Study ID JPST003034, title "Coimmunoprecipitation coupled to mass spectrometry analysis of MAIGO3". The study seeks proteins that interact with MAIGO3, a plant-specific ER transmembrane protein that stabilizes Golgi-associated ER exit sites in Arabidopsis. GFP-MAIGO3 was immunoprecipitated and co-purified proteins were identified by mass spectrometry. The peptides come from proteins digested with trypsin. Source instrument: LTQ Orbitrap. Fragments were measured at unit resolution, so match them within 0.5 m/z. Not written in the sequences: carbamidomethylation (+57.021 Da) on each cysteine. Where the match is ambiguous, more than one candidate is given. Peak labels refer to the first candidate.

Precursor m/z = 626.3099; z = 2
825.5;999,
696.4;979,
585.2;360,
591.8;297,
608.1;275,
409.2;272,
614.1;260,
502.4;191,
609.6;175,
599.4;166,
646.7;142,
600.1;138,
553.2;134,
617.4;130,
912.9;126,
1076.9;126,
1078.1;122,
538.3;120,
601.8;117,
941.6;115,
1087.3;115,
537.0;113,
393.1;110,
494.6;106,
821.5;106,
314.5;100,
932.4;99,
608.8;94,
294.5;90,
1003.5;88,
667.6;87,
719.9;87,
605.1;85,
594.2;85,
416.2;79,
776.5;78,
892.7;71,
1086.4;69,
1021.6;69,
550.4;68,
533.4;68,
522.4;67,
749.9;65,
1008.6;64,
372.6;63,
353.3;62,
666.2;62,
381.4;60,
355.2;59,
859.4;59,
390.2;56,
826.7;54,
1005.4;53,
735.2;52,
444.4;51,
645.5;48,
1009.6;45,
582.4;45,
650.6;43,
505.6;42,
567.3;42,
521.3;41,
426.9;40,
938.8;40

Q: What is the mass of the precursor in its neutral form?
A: It is 1250.605 Da, since (m/z − 1.00728) × 2 gives that value.

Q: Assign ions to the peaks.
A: 294.5 y2, 314.5 b3, 393.1 y3, 409.2 b4-H2O, 522.4 y4, 538.3 b5-H2O, 609.6 y5, 617.4 parent-H2O^2, 696.4 y6, 825.5 y7, 826.7 y7 iso1, 859.4 b8, 938.8 y8

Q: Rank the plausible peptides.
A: EIALESSEVM(ox)K (prob. 99%)

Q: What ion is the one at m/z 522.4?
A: The peak at m/z 522.4 comes from y4, that is, the last 4 residues (EVMK), charge 1+.

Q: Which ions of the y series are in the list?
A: y2, y3, y4, y5, y6, y7 and y8.